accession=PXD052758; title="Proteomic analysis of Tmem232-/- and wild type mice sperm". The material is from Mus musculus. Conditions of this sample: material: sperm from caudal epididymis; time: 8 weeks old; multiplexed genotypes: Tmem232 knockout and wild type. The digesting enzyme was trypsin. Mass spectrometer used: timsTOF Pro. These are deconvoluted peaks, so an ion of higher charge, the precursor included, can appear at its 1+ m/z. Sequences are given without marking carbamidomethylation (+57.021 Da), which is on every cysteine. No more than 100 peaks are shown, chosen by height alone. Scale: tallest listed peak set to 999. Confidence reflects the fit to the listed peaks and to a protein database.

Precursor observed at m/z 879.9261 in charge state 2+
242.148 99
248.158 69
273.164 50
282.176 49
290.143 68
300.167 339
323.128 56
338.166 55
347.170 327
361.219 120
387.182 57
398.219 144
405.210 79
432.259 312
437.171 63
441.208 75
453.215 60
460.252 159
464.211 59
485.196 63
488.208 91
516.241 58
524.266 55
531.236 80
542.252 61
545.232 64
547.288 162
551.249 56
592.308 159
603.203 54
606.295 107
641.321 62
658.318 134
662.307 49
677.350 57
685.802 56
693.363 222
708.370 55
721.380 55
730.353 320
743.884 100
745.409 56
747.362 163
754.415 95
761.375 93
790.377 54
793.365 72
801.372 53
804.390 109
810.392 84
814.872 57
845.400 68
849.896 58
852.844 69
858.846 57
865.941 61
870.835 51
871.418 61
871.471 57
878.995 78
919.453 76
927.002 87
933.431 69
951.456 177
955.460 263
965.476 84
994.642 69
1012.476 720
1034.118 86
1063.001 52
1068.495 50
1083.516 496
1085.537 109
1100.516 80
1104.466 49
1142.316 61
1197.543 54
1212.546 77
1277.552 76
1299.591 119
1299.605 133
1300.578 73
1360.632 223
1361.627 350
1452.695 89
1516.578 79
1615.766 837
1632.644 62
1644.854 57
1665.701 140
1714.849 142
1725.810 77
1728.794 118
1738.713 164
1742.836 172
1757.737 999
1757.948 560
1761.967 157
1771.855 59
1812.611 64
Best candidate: AAFGLSEAGFN(deam)TACLTK
Confidence: very high, 99%
Formula: C77H119N19O26S | Bond coverage: 10 of 16 | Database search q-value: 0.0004 | Protein: Succinate dehydrogenase [ubiquinone] flavoprotein subunit, mitochondrial (Sdha, Q8K2B3) | Residues: 76-92 | Neutral mass: 1757.838 Da | Order not fixed by the main ion series: A1-G4, A13-L15, T16-K17
Fragment matches: 248.16 is y2; 347.17 is b4; 405.21 is int FGLS; 432.26 is a5; 460.25 is b5; 542.25 is y10(2+); 547.29 is b6; 592.31 is y5; 658.32 is b7-H2O; 693.36 is y6; 747.36 is b8; 790.38 is y7-H2O; 804.39 is b9; 871.42 is parent-NH3(2+); 933.43 is b10-H2O; 951.46 is b10; 955.46 is y8; 1012.48 is y9; 1083.52 is y10; 1212.55 is y11; 1299.59 is y12; 1452.70 is y14-NH3